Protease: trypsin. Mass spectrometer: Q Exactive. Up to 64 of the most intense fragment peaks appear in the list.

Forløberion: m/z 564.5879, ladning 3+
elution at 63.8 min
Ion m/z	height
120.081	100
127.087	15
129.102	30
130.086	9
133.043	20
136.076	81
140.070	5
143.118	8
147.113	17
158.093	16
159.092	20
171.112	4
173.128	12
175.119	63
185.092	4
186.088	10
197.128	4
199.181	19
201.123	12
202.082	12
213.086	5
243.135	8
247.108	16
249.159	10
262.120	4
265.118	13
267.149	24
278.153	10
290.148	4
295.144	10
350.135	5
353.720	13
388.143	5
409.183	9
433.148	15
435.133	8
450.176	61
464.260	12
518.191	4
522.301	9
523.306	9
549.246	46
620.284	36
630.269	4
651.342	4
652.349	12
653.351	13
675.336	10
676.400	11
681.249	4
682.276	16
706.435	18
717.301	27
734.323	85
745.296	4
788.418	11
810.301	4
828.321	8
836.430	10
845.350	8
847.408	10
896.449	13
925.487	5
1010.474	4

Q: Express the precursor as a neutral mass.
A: The expression (m/z − 1.00728) × 3 evaluates to 1690.742 Da.

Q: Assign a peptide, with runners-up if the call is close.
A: FFNSGEYINAVC[Carbamidomethyl]DR
Reliability: 99%

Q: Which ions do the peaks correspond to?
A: y1 (175.12), y2 (290.15), y3 (450.18), y4 (549.25), y5 (620.28), y6 (734.32), y7 (847.41), y8 (1010.47), b2 (295.14), b3 (409.18), b6 (682.28), b7 (845.35), y1-NH3 (158.09), y3-NH3 (433.15), y6-NH3 (717.30), b7-NH3 (828.32), a2 (267.15), internal AV-CO (143.12), internal AV (171.11), internal NA (186.09), internal NS (202.08), internal FN (262.12), internal GEY (350.14), F immonium (120.08), C(cam) immonium (133.04), Y immonium (136.08)

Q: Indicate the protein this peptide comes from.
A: Alpha-1,4 glucan phosphorylase (DPMN_089197, A0A9D4KVI1), residues 176 to 189 (shared; other genes: 1).

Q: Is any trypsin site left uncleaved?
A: The peptide contains none.

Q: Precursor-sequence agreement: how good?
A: Taking 564.5876 as the calculated m/z, the error equals +0.5 ppm.